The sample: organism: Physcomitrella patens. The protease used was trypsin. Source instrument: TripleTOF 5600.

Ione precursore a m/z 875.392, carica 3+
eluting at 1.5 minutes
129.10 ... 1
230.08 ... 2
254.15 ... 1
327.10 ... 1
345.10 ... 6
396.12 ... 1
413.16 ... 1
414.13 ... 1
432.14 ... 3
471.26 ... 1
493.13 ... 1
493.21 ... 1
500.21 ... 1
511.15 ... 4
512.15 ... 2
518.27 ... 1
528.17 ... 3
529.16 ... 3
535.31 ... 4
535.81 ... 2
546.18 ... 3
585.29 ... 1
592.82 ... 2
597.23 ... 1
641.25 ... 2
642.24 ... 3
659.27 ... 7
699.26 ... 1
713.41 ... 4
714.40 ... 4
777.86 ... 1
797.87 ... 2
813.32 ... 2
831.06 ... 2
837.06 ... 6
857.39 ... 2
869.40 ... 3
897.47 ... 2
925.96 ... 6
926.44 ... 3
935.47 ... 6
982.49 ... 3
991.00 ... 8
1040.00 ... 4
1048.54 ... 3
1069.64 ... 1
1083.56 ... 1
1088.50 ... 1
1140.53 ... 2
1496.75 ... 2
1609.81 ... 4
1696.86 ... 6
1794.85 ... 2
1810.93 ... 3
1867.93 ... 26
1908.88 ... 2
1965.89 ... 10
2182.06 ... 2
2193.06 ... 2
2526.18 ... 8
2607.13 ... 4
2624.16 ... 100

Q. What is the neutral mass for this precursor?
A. That works out to 2623.154 Da: (m/z − 1.00728) × 3.

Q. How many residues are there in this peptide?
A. Peptide length = 24 residues.

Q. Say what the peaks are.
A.
mz,ion
713.41,y6
535.31,y9²⁺
592.82,y10²⁺
797.87,y13²⁺
1794.85,y15
1908.88,y16
1965.89,y17
1040.00,y18²⁺
2193.06,y19
1140.53,y20²⁺
230.08,b3
345.10,b4
432.14,b5
546.18,b6
659.27,b7
1496.75,y13-H3PO4
1609.81,y14-H3PO4
1696.86,y15-H3PO4
1810.93,y16-H3PO4
1867.93,y17-H3PO4
991.00,y18-H3PO4²⁺
1088.50,y19-NH3²⁺
2182.06,y20-H3PO4
327.10,b4-H2O
414.13,b5-H2O
528.17,b6-H2O
529.16,b6-NH3
641.25,b7-H2O
642.24,b7-NH3
699.26,b8-NH3
869.40,parent-H2O³⁺
2624.16,parent

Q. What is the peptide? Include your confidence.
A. DGGDSNLGNSLS[+79.9663]NEDLSRPSERPK - 0.95

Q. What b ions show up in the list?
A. b3, b4, b5, b6 and b7.

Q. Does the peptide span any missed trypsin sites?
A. No.